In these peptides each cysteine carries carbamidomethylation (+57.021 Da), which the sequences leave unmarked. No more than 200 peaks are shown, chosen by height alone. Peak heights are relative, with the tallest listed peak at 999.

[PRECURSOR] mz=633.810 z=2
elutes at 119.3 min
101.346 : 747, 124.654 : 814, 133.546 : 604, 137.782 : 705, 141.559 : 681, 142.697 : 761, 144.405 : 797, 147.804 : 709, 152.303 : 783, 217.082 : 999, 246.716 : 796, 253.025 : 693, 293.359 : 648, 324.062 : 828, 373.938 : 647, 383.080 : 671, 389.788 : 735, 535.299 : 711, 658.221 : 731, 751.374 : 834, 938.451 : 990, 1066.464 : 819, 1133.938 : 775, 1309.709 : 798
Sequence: TDIWSEFVNR
Match confidence: 0.90
Other possibilities: none found
PTMs: none
Monoisotopic mass: 1265.6041 Da
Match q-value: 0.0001
Protein: long-chain-fatty-acid--CoA ligase (zgc:101540, A0A671VUI8)
Location: 348-357
Organism: Sparus aurata
Peak identities:
217.082	b(2)
535.299	y(4)
751.374	y(6)

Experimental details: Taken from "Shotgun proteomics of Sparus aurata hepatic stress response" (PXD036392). The sample was sourced from Sparus aurata. Recorded for this sample: material: liver; trial: net handling; time: 45 days. Protease used: trypsin. The mass spectrometer was Q Exactive.